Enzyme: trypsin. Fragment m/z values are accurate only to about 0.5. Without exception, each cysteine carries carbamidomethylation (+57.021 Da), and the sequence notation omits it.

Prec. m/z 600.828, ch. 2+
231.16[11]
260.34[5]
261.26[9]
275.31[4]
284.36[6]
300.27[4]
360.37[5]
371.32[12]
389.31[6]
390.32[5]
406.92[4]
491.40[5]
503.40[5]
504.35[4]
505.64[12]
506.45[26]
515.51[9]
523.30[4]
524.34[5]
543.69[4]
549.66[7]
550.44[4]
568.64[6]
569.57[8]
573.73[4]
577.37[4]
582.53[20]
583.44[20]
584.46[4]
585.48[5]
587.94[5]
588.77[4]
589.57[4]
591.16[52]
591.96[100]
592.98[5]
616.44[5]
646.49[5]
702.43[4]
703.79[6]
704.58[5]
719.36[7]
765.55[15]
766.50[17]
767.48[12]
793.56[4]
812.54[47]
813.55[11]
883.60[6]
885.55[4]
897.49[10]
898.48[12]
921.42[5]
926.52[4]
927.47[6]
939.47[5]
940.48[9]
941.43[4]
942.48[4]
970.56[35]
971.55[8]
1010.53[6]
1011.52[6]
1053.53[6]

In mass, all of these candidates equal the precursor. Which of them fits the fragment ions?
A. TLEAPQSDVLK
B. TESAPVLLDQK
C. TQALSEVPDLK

Option: B; peptide: TESAPVLLDQK.

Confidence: 0.99
Fragment ions: b2 231.16, y2 275.31, b4-H2O 371.32, b4 389.31, y4 503.40, b6 585.48, parent-H2O++ 591.96, y5 616.44, b8-H2O 793.56, y7 812.54, y7 isotope 813.55, y8 883.60, a9 898.48, b9 926.52, y9 970.56, y9 isotope 971.55